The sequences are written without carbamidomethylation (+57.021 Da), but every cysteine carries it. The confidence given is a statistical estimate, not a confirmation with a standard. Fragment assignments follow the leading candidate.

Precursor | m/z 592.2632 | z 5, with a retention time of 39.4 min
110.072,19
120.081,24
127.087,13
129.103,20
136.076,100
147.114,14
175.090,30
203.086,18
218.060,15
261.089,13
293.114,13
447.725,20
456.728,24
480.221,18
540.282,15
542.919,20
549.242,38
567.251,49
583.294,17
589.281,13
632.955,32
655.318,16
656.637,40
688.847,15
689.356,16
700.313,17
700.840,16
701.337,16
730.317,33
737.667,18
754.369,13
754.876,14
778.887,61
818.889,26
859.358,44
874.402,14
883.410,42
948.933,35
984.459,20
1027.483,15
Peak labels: 540.282 y4, 655.318 y5, 456.728 y7^2+, 1027.483 y8, 688.847 y11^2+, 754.369 y12^2+, 818.889 y13^2+, 883.410 y14^2+, 589.281 y14^3+, 948.933 y15^2+, 632.955 y15^3+, 984.459 y16^2+, 656.637 y16^3+, 700.313 y17^3+, 480.221 b4, 567.251 b5, 730.317 b6, 859.358 b7, 447.725 y7-H2O^2+, 874.402 y14-H2O^2+, 549.242 b5-H2O, 175.090 int MA-CO, 203.086 int MA, 261.089 int EM, 293.114 int YE, 110.072 H immonium, 136.076 Y immonium, 754.876 y12^2+ isotope
Proposed peptides:
1) HQDVSYEMAMEEMHVIDEKDEVHR (confident)
Precursor error: +0.2 ppm; Backbone bonds with an ion: 14 of 23; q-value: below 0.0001; From protein: Putative calcium-independent phospholipase A2-gamma-like (SMAX5B_019538, A0A2U9C2P2); Residues: 89-112; Species: Scophthalmus maximus; Precursor neutral mass: 2956.280 Da

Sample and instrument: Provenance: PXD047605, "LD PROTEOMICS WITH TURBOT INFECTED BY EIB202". The sample comes from Scophthalmus maximus. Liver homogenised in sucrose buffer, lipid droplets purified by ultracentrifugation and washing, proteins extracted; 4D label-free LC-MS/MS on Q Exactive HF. Experimental condition: material: liver lipid droplets; time: 48 hours post-injection; treatment: PBS injection (control). The digest was prepared with trypsin. Instrument and fragmentation method: Q Exactive HF, HCD.